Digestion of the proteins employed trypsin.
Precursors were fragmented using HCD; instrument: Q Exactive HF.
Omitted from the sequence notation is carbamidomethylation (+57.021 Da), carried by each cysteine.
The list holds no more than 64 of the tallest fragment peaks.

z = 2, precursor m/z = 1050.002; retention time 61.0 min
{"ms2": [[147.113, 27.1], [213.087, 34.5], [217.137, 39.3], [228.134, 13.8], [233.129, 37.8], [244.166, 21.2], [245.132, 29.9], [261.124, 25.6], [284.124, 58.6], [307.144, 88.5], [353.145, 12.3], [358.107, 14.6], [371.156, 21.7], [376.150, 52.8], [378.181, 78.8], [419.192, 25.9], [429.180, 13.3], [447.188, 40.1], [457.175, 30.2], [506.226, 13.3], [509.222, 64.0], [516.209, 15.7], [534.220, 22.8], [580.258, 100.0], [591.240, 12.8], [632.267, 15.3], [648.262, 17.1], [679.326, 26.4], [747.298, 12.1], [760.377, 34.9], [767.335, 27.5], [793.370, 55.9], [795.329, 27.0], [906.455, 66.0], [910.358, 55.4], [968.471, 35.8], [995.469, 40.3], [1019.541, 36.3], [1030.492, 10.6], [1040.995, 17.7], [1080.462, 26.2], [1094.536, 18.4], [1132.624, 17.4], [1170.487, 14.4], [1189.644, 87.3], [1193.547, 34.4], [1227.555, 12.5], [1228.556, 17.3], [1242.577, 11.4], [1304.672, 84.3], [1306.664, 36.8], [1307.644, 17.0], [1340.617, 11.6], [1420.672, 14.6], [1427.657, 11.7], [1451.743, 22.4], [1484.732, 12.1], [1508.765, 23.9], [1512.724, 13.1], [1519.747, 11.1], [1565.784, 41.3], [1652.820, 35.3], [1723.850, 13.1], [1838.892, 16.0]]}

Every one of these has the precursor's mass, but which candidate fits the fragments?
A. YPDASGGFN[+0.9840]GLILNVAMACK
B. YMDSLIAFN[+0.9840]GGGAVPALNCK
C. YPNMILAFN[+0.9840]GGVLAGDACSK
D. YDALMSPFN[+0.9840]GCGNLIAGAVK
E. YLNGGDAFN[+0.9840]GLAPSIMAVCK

A
Match counts for b and y ions: 31 for A, 4 for B, 5 for C, 2 for D and 3 for E.

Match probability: 0.99
Peak assignments: 147.113: y1; 307.144: y2; 378.181: y3; 509.222: y4; 580.258: y5; 679.326: y6; 793.370: y7; 906.455: y8; 1019.541: y9; 1132.624: y10; 1189.644: y11; 1304.672: y12; 1451.743: y13; 1508.765: y14; 1565.784: y15; 1652.820: y16; 1723.850: y17; 1838.892: y18; 968.471: y19(2+); 261.124: b2; 376.150: b3; 447.188: b4; 534.220: b5; 591.240: b6; 648.262: b7; 795.329: b8; 910.358: b9; 1080.462: b11; 1193.547: b12; 1420.672: b14; 1519.747: b15; 429.180: b4-18; 516.209: b5-18; 233.129: a2; 419.192: a4; 506.226: a5; 767.335: a8; 1040.995: prec-18(2+); 213.087: internal PD; 228.134: internal LN; 284.124: internal PDA; 371.156: internal PDAS